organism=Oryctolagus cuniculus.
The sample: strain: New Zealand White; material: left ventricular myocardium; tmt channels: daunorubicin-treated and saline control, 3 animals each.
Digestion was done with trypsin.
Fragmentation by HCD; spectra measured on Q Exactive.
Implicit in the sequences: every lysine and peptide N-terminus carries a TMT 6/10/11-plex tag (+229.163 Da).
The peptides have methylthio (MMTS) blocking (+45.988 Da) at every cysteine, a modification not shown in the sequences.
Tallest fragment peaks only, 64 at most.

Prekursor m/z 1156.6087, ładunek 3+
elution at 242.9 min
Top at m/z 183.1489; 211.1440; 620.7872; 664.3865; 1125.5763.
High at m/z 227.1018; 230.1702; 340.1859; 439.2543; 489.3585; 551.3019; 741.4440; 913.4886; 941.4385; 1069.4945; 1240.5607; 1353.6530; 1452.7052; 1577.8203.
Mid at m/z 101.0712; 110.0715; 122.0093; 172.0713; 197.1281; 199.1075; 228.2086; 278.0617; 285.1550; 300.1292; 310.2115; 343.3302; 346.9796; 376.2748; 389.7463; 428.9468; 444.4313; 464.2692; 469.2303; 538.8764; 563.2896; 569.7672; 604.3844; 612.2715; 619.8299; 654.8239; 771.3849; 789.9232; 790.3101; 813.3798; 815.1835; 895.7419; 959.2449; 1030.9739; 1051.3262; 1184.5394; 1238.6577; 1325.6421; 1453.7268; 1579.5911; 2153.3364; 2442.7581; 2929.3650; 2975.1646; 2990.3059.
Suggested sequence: YASICQQNGIVPIVEPEILPDGDHDLK
Assignment confidence: near certain
Also possible: -
Mods: only the fixed ones
Molecular formula: C148[13C]8H249N35[15N]2O47S2
Calculated mass: 3466.7882 Da
Error: +4.6 ppm
Share of listed intensity explained: 75%
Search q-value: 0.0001
Interpreted peaks: 376.2748 (y1 +K); 489.3585 (y2 +L); 604.3844 (y3 +D); 741.4440 (y4 +H); 913.4886 (y6 +GD); 1125.5763 (y8 +PD); 563.2896 (y8(2+)); 1238.6577 (y9 +L); 619.8299 (y9(2+)); 1577.8203 (y12 +PEI); 464.2692 (b2 +YA); 551.3019 (b3 +S); 664.3865 (b4 +I); 813.3798 (b5 +C); 941.4385 (b6 +Q); 1069.4945 (b7 +Q); 1240.5607 (b9 +NG); 1353.6530 (b10 +I); 1452.7052 (b11 +V); 1325.6421 (a10); 172.0713 (int(NG)); 183.1489 (int(PI-28)); 197.1281 (int(VP)); 199.1075 (int(EP-28)); 211.1440 (int(PI)); 227.1018 (int(EP)); 278.0617 (int(CQ)); 285.1550 (int(NGI)); 300.1292 (int(QNG)); 310.2115 (int(IVP)); 340.1859 (int(PEI)); 439.2543 (int(PIVE)); 469.2303 (int(EPEI)); 101.0712 (Q immonium); 110.0715 (H immonium); 230.1702 (cleaved tag)